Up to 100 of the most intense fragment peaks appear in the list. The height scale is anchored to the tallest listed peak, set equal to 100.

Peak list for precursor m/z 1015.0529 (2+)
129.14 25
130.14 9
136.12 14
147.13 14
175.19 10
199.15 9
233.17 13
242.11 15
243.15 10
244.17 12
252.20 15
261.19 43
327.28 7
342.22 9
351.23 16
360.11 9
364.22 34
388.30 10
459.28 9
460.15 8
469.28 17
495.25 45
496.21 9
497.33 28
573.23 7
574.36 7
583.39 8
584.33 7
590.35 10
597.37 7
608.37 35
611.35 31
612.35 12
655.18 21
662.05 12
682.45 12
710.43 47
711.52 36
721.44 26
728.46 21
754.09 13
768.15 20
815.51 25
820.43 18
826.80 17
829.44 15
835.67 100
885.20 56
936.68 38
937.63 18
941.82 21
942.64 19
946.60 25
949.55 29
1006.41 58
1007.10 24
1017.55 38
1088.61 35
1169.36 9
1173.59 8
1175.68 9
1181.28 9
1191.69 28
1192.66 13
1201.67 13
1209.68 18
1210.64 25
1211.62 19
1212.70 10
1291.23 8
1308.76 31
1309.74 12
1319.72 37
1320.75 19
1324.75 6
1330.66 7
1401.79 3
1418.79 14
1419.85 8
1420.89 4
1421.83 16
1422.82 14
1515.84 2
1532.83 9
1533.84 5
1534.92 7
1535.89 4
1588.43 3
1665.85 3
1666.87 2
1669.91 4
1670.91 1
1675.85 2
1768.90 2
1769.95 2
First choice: FLVHNVKELEVLLMCNK
Conf.: secure, 99%
Monoisotopic mass: 2028.0900 Da
Intensity explained: 58%
Backbone bonds with an ion: 12 of 16
Taxon: Mus musculus
Measured neutral mass: 2028.091 Da
Interpreted peaks:
ion	m/z
y14(2+)	835.67
parent-H2O(2+)	1006.41
y15(2+) or b15(2+)	885.20
b6	710.43
y4	495.25
y2 or b2	261.19
y11	1319.72
y5	608.37
y3	364.22
b11	1308.76
b5	611.35
y8	949.55
b4	497.33
y10	1191.69
y6	721.44
y1-H2O	129.14
b13(2+)	768.15
y11 isotope	1320.75
y7	820.43
b10	1209.68
a4	469.28
b12	1421.83
y12	1418.79
b12 isotope	1422.82
y1	147.13
a2	233.17
a6	682.45
y2-NH3 or b2-NH3	244.17
b5 isotope	612.35
b11 isotope	1309.74
y5-H2O	590.35
y4 isotope	496.21
b3-H2O	342.22
y13	1532.83
y10-H2O	1173.59
a5	583.39
y12 isotope	1419.85
b13	1534.92
y13 isotope	1533.84
b13 isotope	1535.89
y14	1669.91
y12-NH3	1401.79
b14	1665.85
b14 isotope	1666.87
y13-NH3	1515.84
y14 isotope	1670.91

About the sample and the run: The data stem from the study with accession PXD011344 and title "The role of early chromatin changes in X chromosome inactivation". The origin of the sample is Mus musculus. The sample: strain: TX1072 female embryonic stem cell line or derived clone; material: embryonic stem cell nuclear extract; extract: anti-FLAG immunoprecipitation, on-bead digest. enzyme=trypsin. Acquisition details: instrument Orbitrap Fusion, fragmentation HCD. Low-resolution MS/MS; allow 0.5 m/z on fragment masses.